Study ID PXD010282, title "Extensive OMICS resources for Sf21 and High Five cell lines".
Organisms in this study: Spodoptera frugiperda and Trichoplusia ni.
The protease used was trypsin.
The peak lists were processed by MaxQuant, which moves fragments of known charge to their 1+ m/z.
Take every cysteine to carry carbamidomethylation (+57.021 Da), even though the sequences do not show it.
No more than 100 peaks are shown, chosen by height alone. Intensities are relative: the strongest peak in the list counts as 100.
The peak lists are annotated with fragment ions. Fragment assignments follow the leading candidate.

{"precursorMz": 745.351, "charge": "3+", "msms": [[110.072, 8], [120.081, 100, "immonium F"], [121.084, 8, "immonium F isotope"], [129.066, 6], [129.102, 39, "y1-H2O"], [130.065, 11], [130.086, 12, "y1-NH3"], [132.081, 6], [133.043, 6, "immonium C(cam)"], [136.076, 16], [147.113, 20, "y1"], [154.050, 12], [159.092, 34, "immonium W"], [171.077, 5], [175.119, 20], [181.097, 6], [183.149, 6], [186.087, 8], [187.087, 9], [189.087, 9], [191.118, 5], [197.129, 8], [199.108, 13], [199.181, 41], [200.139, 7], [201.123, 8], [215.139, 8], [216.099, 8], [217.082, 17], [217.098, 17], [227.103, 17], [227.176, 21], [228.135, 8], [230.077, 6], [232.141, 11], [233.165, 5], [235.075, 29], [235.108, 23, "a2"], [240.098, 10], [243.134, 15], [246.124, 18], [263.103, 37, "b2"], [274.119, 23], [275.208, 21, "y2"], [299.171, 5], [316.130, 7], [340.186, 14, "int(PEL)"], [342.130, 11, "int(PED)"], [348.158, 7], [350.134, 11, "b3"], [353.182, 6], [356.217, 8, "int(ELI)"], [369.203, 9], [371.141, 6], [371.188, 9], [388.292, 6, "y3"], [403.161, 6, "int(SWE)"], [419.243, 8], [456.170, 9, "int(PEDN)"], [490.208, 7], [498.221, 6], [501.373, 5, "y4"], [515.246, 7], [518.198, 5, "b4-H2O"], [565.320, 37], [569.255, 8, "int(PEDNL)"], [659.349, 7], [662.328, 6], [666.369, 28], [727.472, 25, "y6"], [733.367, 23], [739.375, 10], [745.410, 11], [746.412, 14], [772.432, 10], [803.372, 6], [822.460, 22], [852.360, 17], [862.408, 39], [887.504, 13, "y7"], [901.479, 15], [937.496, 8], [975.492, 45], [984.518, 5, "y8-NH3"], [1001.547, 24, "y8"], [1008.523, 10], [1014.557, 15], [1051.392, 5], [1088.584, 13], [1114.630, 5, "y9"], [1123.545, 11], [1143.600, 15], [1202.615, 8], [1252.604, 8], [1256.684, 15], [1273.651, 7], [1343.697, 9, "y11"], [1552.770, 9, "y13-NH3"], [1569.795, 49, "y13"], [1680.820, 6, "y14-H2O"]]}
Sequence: FDSWEPEDNLNCPELIKK, very strong, 99%
Monoisotopic mass: 2233.0361 Da; Explained intensity: 37%; Bonds covered: 12 of 17; Order taken from the database: F1-D2, W4-E5, P6-E7, D8-N9, P13-E14